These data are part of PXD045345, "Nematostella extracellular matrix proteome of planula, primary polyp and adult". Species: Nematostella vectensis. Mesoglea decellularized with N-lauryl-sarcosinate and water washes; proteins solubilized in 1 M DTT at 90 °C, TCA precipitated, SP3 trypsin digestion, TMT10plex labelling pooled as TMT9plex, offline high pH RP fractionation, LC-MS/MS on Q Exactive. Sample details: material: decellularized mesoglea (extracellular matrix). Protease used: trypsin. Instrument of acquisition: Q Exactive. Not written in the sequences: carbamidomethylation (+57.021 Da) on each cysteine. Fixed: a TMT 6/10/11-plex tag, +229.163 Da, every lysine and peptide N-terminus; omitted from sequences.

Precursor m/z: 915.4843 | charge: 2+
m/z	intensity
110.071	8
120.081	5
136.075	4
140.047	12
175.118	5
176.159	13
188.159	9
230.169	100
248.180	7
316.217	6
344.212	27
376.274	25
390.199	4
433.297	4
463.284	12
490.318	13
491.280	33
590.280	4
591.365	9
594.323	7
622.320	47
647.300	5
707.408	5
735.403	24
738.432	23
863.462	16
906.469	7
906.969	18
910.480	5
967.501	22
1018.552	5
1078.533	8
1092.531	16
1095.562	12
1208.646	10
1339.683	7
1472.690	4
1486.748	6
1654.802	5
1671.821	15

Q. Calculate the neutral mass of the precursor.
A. Computed: 1828.954 Da. Method: (m/z − 1.00728) × 2.

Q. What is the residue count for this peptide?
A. It has 12 residues.

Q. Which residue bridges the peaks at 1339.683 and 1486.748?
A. The residue matching the gap of 147.065 is phenylalanine (F), residue mass 147.068.

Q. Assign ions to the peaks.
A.
mz,ion
376.27,y(1)
490.32,y(2)
591.37,y(3)
738.43,y(4)
910.48,y(6)
967.50,y(7)
1095.56,y(8)
1208.65,y(9)
1339.68,y(10)
1486.75,y(11)
344.21,b(1)
491.28,b(2)
622.32,b(3)
735.40,b(4)
863.46,b(5)
1092.53,b(8)
1078.53,y(8)-NH3
316.22,a(1)
463.28,a(2)
594.32,a(3)
707.41,a(4)
906.47,precursor-H2O^2
906.97,precursor-NH3^2
120.08,imm. F
230.17,cleaved tag

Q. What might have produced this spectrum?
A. NFMIQGGDFTNK
Conf.: 99%

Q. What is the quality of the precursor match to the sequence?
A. Error -0.4 ppm vs. calculated m/z 915.4847.

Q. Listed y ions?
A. y1, y2, y3, y4, y6, y7, y8, y9, y10 and y11.

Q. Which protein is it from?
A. Peptidyl-prolyl cis-trans isomerase (NEMVEDRAFT_v1g215113, A7SNV6), residues 52 to 63.

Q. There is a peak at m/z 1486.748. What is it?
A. The peak at m/z 1486.748 is assigned to y(11), which represents the last 11 residues (FMIQGGDFTNK), charge 1+.